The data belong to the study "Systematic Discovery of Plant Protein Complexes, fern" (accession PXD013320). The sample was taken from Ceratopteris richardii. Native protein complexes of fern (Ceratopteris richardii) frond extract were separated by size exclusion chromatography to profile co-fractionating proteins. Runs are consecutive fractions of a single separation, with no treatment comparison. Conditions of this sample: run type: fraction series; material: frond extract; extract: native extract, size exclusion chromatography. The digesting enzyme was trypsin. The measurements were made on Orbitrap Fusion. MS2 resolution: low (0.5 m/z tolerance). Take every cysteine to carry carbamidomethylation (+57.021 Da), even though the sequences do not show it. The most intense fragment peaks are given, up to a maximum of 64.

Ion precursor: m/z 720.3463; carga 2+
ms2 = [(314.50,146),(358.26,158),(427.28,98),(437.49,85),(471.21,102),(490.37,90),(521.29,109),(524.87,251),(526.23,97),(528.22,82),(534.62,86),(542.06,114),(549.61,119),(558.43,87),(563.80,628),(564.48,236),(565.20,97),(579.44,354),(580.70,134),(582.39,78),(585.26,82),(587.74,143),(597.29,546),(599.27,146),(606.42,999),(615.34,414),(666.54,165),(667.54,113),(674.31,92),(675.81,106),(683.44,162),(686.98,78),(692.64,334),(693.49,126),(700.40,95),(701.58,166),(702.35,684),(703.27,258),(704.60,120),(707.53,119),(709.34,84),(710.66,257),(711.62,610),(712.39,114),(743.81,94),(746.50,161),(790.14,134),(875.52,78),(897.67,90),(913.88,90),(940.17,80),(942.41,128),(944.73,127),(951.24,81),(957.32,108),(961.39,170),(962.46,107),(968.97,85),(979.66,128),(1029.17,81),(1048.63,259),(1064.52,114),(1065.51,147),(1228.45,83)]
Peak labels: 358.26 = y4; 471.21 = y5; 599.27 = y6; 746.50 = y7; 961.39 = y9; 1048.63 = y10; 524.87 = y10++; 606.42 = y11++; 582.39 = y6-NH3; 597.29 = y11-H2O++; 1064.52 = b9-H2O; 1065.51 = b9-NH3; 711.62 = parent-H2O++; 962.46 = y9 isotope
Matches:
#1 EVYSSQM(+15.99)QLGGPK - 99%
Calculated mass: 1438.6762 Da
Mass error: +1.3 ppm
Intensity explained: 33%
Cleavages seen: 7 of 12
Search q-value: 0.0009
Protein: Acetyl-CoA carboxylase (KP509_39G027900, A0A8T2Q013)
Residues: 1753-1765
Species: Ceratopteris richardii
Observed mass: 1438.678 Da